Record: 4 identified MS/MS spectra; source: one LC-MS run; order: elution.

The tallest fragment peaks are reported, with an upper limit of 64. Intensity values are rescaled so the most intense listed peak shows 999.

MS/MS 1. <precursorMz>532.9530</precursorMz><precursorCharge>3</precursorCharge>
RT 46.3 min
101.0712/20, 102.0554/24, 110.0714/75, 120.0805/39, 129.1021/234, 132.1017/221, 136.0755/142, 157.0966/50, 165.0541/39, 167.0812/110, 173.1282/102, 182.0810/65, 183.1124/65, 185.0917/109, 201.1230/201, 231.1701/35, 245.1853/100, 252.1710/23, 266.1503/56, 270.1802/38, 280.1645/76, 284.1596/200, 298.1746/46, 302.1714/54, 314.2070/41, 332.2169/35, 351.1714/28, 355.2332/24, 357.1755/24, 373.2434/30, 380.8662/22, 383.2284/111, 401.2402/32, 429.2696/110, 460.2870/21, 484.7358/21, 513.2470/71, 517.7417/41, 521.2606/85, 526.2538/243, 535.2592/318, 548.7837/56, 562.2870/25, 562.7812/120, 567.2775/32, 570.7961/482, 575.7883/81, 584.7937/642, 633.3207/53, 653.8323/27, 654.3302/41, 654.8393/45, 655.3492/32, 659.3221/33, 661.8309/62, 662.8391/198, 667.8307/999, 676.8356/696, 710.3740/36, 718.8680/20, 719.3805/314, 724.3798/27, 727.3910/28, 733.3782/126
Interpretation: RRGTEHSGSTVPSIL (highly likely)
Precursor mass error: -0.5 ppm; Backbone bonds with an ion: 6 of 14; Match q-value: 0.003; Species: Homo sapiens
Assigned peaks:
* 667.8307 = b13-H2O^2
* 676.8356 = b13^2
* 584.7937 = b11^2
* 535.2592 = b10^2
* 526.2538 = b10-H2O^2
* 132.1017 = y1
* 201.1230 = int. TV
* 284.1596 = int. VPS
* 733.3782 = b14^2
* 429.2696 = y4
* 167.0812 = int. PS-H2O
* 185.0917 = int. PS
* 173.1282 = int. TV-CO
* 245.1853 = y2
* 575.7883 = b11-H2O^2
* 280.1645 = int. TVP-H2O
* 110.0714 = imm(H)
* 183.1124 = int. TV-H2O
* 266.1503 = int. VPS-H2O
* 633.3207 = b12^2
* 157.0966 = int. PS-CO
* 298.1746 = int. TVP
* 314.2070 = y3-H2O
* 332.2169 = y3
* 102.0554 = imm(E)
* 484.7358 = b9^2

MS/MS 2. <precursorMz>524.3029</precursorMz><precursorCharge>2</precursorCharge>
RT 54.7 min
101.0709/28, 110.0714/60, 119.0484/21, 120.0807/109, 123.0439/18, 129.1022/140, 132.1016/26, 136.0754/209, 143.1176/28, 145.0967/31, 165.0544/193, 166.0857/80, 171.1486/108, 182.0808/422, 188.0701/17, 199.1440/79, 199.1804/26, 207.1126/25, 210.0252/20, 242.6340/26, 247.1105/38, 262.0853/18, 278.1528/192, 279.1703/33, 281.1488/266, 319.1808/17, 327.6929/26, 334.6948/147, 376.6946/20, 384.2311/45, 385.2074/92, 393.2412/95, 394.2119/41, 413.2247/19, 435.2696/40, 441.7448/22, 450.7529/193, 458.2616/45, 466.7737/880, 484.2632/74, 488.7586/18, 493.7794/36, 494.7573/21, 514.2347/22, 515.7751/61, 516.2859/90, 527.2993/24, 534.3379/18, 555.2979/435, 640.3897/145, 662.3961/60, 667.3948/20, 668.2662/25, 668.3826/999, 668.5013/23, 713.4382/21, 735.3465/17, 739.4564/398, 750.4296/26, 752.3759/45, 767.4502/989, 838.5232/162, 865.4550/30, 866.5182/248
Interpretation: RGAQAAIVVY (highly likely)
Precursor mass error: +3.8 ppm; Backbone bonds with an ion: 6 of 9; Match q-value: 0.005
Assigned peaks:
* 668.3826 = b7
* 767.4502 = b8
* 555.2979 = b6
* 182.0808 = y1
* 739.4564 = a8
* 281.1488 = y2
* 866.5182 = b9
* 136.0754 = imm(Y)
* 278.1528 = b6^2
* 838.5232 = a9
* 334.6948 = b7^2
* 640.3897 = a7
* 171.1486 = int. VV-CO
* 199.1440 = int. VV
* 484.2632 = b5
* 384.2311 = b8^2
* 101.0709 = imm(Q)
* 242.6340 = b5^2
* 750.4296 = b8-NH3
* 413.2247 = b4

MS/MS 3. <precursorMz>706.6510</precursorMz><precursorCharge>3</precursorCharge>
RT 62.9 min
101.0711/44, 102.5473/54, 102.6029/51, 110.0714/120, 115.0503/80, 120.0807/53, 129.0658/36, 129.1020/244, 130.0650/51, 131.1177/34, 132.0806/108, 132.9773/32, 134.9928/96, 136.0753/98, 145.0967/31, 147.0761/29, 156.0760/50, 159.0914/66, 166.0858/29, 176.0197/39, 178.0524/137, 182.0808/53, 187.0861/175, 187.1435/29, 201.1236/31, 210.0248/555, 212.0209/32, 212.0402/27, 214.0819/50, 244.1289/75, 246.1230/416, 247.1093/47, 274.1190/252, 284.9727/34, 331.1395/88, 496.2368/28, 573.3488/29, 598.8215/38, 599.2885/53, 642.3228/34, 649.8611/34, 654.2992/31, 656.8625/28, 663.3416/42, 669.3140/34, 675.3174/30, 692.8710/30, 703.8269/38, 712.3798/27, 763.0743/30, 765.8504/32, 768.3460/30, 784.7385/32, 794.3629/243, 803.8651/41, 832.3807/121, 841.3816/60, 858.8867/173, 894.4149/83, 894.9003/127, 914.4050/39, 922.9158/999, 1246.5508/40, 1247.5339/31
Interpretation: SWGAEGQRPGFGYGGRASDY (highly likely)
Precursor mass error: -1.9 ppm; Backbone bonds with an ion: 8 of 19; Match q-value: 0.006; Species: Homo sapiens
Assigned peaks:
* 922.9158 = y18^2
* 246.1230 = a2
* 274.1190 = b2
* 794.3629 = y15^2
* 858.8867 = y16^2
* 832.3807 = b16^2
* 136.0753 = imm(Y)
* 331.1395 = b3
* 894.4149 = y17^2
* 115.0503 = int. GG
* 159.0914 = imm(W)
* 182.0808 = y1
* 120.0807 = imm(F)
* 101.0711 = imm(Q)
* 1246.5508 = y12
* 914.4050 = y18-NH3^2
* 129.0658 = int. GA
* 765.8504 = y14^2

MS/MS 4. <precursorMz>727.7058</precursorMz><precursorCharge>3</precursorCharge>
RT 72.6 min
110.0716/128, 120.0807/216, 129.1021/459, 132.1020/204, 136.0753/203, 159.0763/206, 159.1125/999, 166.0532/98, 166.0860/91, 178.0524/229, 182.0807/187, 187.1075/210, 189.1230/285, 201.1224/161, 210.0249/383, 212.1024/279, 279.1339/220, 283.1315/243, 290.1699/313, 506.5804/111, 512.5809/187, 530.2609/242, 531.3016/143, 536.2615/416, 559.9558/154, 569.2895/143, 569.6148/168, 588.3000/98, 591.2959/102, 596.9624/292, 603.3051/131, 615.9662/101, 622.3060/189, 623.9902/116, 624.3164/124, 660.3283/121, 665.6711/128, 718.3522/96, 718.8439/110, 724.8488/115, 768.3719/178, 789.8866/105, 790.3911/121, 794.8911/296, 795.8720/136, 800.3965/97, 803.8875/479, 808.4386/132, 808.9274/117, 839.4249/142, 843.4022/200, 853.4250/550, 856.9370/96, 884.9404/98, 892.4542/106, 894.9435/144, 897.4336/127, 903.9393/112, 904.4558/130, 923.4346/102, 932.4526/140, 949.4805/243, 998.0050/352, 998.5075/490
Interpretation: SVPNASC[Carbamidomethyl]VQVVRAHESAVTGL (highly likely)
Precursor mass error: -2.4 ppm; Backbone bonds with an ion: 7 of 20; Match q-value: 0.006; Species: Homo sapiens
Assigned peaks:
* 159.1125 = a2
* 998.5075 = y19^2 13C
* 998.0050 = y19^2
* 290.1699 = y3
* 189.1230 = y2
* 949.4805 = y18^2
* 187.1075 = b2
* 132.1020 = y1
* 110.0716 = imm(H)
* 665.6711 = y19^3
* 892.4542 = y17^2
* 856.9370 = y16^2

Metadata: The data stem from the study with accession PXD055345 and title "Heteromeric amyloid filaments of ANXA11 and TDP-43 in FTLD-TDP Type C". Organism of origin: Homo sapiens. Proteins were cut into peptides with chymotrypsin. Note that the data were acquired on Q Exactive Plus with HCD fragmentation.